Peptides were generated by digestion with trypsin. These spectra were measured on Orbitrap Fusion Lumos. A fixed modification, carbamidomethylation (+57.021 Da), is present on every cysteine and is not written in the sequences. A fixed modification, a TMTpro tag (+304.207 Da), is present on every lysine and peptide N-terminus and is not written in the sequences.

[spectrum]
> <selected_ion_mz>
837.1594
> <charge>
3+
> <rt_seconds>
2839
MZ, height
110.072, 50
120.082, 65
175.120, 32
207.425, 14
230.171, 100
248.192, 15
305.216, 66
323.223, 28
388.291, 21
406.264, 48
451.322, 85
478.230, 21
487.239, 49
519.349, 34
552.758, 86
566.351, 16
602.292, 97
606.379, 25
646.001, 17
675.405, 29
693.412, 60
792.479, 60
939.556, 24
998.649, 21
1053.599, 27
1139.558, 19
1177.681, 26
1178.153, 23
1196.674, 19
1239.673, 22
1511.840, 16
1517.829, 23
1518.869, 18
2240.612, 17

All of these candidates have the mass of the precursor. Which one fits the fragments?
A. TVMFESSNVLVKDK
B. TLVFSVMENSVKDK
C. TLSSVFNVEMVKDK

C, sequence TLSSVFNVEMVKDK. Count of matched b and y ions: 4 for A, 5 for B and 10 for C.

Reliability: confident
Peak annotations: y1 at 451.322 | tag ion at 305.216 | immonium F at 120.082 | b4 at 693.412 | b5 at 792.479 | b1 at 406.264 | b2 at 519.349 | b4-18 at 675.405 | b7 at 1053.599 | b3 at 606.379 | b6 at 939.556 | y3 at 998.649 | y2 at 566.351